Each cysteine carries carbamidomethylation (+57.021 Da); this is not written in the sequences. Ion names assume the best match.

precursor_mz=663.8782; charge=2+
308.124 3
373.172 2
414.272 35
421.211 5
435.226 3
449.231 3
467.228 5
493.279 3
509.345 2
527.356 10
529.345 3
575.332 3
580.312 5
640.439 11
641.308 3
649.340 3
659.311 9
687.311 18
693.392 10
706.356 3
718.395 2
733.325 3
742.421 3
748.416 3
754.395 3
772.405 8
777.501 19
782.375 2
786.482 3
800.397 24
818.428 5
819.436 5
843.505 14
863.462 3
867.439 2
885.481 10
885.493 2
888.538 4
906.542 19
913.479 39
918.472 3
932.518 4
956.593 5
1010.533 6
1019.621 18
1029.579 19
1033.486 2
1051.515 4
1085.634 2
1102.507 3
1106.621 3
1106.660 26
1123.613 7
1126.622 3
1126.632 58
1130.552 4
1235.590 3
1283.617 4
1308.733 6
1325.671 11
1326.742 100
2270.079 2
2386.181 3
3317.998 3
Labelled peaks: precursor 1326.742; b(8) 913.479; y(4) 414.272; y(10) 1106.660; b(7) 800.397; y(8) 906.542; y(7) 777.501; b(6) 687.311; y(9) 1019.621; y(6) 640.439; y(5) 527.356; a(8) 885.481; a(6) 659.311; a(7) 772.405; b(10) 1123.613; b(9) 1010.533; b(4) 421.211; SIEH internal 467.228; y(8)-H2O 888.538; b(3) 308.124; IEHI internal 493.279
Putative peptide: GYSIEHILPIGK [firm]
PTMs: none | Formula: C62H99N15O17 | Calculated mass: 1325.7343 Da | Error: +5.7 ppm | Cleavages seen: 9 of 11 | Observed mass: 1325.742 Da | Order not fixed by the main ion series: G1-Y2, G11-K12

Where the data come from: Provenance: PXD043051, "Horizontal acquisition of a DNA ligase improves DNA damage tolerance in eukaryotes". The sample comes from Adineta vaga. Experimental condition: material: whole animal soluble protein extract. Protein digestion was performed with trypsin. The mass spectrometer used for acquisition was timsTOF Pro.